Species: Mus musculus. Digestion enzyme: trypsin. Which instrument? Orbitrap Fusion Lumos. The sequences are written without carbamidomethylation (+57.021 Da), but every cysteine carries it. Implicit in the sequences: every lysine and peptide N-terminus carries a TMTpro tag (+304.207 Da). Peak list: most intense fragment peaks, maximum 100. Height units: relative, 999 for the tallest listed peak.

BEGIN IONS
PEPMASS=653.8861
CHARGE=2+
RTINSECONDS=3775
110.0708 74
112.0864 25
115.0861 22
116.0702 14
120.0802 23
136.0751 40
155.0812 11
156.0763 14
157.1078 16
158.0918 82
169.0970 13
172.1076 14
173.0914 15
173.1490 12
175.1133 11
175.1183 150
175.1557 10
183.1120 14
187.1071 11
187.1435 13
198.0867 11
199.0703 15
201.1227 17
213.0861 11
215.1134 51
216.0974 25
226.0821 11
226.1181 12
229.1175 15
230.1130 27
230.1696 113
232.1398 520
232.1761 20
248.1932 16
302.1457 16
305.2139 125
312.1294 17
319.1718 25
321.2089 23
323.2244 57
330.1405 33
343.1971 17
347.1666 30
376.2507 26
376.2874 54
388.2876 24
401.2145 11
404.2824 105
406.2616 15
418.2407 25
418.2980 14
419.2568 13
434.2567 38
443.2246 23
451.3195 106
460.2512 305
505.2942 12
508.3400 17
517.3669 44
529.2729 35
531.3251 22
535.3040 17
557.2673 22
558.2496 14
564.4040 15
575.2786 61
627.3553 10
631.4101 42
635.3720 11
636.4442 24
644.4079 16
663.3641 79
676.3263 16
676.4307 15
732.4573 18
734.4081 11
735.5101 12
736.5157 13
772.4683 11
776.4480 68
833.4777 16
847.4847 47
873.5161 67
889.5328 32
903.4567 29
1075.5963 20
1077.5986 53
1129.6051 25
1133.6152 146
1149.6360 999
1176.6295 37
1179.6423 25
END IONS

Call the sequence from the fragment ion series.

The precursor is at m/z 653.8861, its charge is 2+, and its neutral mass is 1305.758 Da.

y-ion series, C-terminus onward, starting at 19.018 (water plus a proton):
y1 175.1183: +156.1005 = R
y2 232.1398: +57.0215 = G
y3 319.1718: +87.0320 = S
y4 418.2407: +99.0689 = V
y5 531.3251: +113.0844 = L/I
y6 644.4079: +113.0828 = L/I
y7 772.4683: +128.0604 = Q
y8 873.5161: +101.0478 = T
From the final y ion to the whole peptide (MH+): 433.25 = E with the terminal +304.21

b ions: N-terminus first, starting mass one proton (1.007):
b1 434.2567: +433.2494 = E with the terminal +304.21
b2 535.3040: +101.0473 = T
b3 663.3641: +128.0601 = Q
b4 776.4480: +113.0839 = L/I
b5 889.5328: +113.0848 = L/I

Matched to ETQLLVSGR, 1305.758 Da calc. The mass differences alone cannot distinguish L from I.

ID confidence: confident
Interpreted peaks:
imm(R-NH3) 112.0864
y1-H2O 157.1078
y1-NH3 158.0918
y1 175.1183
y2-NH3 215.1134
y2 232.1398
y3-NH3 302.1457
cleaved tag 305.2139
y3 319.1718
int TQL 343.1971
y4-NH3 401.2145
a1 406.2616
y4 418.2407
b1 434.2567
y5 531.3251
b2 535.3040
a3 635.3720
y6 644.4079
b3 663.3641
y7 772.4683
b4 776.4480
y8 873.5161
b5 889.5328